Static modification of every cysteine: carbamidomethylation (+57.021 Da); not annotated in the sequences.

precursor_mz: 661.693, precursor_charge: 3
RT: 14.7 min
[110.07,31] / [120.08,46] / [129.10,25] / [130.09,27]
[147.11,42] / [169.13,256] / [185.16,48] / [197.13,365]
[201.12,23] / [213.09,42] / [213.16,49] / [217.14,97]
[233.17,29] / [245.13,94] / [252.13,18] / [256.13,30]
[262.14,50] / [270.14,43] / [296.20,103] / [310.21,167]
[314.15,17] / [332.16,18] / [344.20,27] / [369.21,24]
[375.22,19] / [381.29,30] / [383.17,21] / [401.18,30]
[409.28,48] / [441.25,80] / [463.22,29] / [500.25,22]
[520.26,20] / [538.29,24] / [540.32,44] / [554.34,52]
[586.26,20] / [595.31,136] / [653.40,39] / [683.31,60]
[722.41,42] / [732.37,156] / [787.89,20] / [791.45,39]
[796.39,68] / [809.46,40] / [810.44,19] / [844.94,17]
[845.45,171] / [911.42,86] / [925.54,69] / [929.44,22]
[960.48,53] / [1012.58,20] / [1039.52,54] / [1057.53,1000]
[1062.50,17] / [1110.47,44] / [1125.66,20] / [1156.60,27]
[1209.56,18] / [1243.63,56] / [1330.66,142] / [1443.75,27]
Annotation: Imm-H at 110.07, y1-H2O at 129.10, y1-NH3 at 130.09, y1 at 147.11, a2 at 169.13, internal-VI-CO at 185.16, b2 at 197.13, internal-LS at 201.12, internal-PD at 213.09, internal-VI at 213.16, internal-IM-CO at 217.14, internal-IM at 245.13, y2 at 262.14, b3 at 296.20, internal-PVI at 310.21, internal-MLS-H2O at 314.15, internal-MLS at 332.16, internal-VIM at 344.20, y3 at 375.22, a4 at 381.29, b4 at 409.28, internal-PVIM at 441.25, y9-H2O^2 at 520.26, y4 at 538.29, b5 at 540.32, internal-PVIML at 554.34, y5 at 595.31, b6 at 653.40, internal-PDLHGY at 683.31, y6 at 732.37, y14^2 at 787.89, b8-H2O at 809.46, y7 at 845.45, y8 at 960.48, y9-H2O at 1039.52, y9 at 1057.53, y10 at 1156.60, y11 at 1243.63, y12 at 1330.66, y13 at 1443.75
Possible sequences:
1. VPVIMLSSVPDLHGYIDK, almost certain, 99%
Modifications: none; Molecular formula: C91H147N21O26S; Calculated monoisotopic mass: 1982.0547 Da; Explained intensity: 83%; Bond coverage: 16 of 17; Measured neutral mass: 1982.057 Da

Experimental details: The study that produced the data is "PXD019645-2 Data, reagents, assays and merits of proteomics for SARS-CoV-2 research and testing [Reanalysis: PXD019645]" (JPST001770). Cleavage enzyme: trypsin. Instrument of acquisition: Orbitrap Fusion Lumos.